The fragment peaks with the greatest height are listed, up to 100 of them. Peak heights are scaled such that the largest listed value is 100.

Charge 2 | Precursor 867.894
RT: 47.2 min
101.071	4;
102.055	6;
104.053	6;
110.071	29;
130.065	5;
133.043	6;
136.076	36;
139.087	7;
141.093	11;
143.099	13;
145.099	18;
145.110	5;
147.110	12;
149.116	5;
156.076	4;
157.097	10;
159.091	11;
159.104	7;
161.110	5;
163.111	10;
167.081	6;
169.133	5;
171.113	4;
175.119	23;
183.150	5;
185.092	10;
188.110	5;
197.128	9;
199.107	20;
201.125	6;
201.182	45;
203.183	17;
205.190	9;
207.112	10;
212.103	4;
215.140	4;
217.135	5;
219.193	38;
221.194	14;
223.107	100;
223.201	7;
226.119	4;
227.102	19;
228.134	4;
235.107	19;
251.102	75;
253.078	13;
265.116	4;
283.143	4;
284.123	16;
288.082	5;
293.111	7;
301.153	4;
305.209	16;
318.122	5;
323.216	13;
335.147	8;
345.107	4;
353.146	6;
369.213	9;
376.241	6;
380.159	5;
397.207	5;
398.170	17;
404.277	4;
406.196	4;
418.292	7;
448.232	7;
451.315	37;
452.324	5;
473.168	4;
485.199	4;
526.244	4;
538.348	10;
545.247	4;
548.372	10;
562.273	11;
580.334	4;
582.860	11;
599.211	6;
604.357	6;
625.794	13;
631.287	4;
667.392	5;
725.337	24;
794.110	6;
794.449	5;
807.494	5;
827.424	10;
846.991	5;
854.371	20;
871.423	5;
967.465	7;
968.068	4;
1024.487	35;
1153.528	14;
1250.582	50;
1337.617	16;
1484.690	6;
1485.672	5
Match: SYFSPEGLEYNLC(+57.02)R
Certainty: firm, 99%
Modifications: carbamidomethylation on C13
Calculated monoisotopic mass: 1733.7719 Da
Intensity explained: 51%
Cleavages seen: 11 of 13
Precursor neutral mass: 1733.773 Da
Order not fixed by the main ion series: S1-Y2, L8-E9
Fragment annotation: 175.119 -> y1+, 335.147 -> y2+, 448.232 -> y3+, 562.273 -> y4+, 725.337 -> y5+, 967.465 -> y7+, 1024.487 -> y8+, 1153.528 -> y9+, 1250.582 -> y10+, 625.794 -> y10++, 1337.617 -> y11+, 1484.690 -> y12+, 251.102 -> b2+, 398.170 -> b3+, 485.199 -> b4+, 318.122 -> y2-NH3+, 545.247 -> y4-NH3+, 380.159 -> b3-H2O+, 223.107 -> a2+, 157.097 -> int SP-CO, 167.081 -> int SP-H2O, 171.113 -> int GL, 185.092 -> int SP, 199.107 -> int PE-CO, 207.112 -> int FS-CO, 227.102 -> int PE, 228.134 -> int NL, 235.107 -> int FS, 265.116 -> int EY-CO, 284.123 -> int PEG, 293.111 -> int EY, 397.207 -> int PEGL, 406.196 -> int LEY, 102.055 -> imm E, 133.043 -> imm C(cam), 136.076 -> imm Y

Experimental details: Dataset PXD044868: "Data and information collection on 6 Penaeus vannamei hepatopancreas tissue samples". Organism: Penaeus vannamei. The sample: material: hepatopancreas; treatment: white spot syndrome virus infection; time: 12 h post infection. For digestion, trypsin was used. Instrument used: Q Exactive HF.